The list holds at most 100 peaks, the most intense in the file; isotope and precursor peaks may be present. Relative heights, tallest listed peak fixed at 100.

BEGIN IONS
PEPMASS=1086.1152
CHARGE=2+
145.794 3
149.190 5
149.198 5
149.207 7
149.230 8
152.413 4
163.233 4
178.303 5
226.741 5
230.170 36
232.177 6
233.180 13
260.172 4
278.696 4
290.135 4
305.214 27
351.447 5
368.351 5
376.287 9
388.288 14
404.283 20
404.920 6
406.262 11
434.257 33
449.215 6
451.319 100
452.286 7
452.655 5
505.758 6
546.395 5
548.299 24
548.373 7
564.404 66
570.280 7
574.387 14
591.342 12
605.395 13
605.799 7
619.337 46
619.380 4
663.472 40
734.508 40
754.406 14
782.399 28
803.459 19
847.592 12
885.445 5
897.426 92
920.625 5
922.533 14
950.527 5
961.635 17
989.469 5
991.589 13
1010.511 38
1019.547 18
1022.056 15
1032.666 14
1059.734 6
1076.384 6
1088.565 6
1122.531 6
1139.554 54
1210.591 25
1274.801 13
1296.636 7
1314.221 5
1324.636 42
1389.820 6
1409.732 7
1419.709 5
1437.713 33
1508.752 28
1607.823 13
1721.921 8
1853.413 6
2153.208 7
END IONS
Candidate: [TMTpro]-ENAYDLEANLAVLK[TMTpro] [confident]
Mods: a TMTpro tag on the N-terminus and a TMTpro tag on K14 | Mass error: +1.3 ppm | Intensity explained: 70% | Bond coverage: 13 of 13 | From protein: Eukaryotic translation initiation factor 3 subunit K (Eif3k, Q9DBZ5) | Species: Mus musculus | Measured neutral mass: 2170.216 Da
Fragment ions: y1 (451.319), y2 (564.404), y3 (663.472), y4 (734.508), y5 (847.592), y6 (961.635), y7 (1032.666), y9 (1274.801), y10 (1389.820), b1 (434.257), b2 (548.299), b3 (619.337), b4 (782.399), b5 (897.426), b6 (1010.511), b7 (1139.554), b8 (1210.591), b9 (1324.636), b10 (1437.713), b11 (1508.752), b12 (1607.823), y2-H2O (546.395), y12-H2O²⁺ (803.459), b7-NH3 (1122.531), b10-H2O (1419.709), a1 (406.262), a3 (591.342), a4 (754.406), a9 (1296.636), whole tag (305.214)

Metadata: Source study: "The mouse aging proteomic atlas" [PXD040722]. Sampled organism(s): Mus musculus. Experimental condition: strain: C57BL/6J; genotype: wild type; mixed in run: ages 6, 15, 24 and 30 months. The digestion used trypsin. Spectra from Orbitrap Fusion Lumos.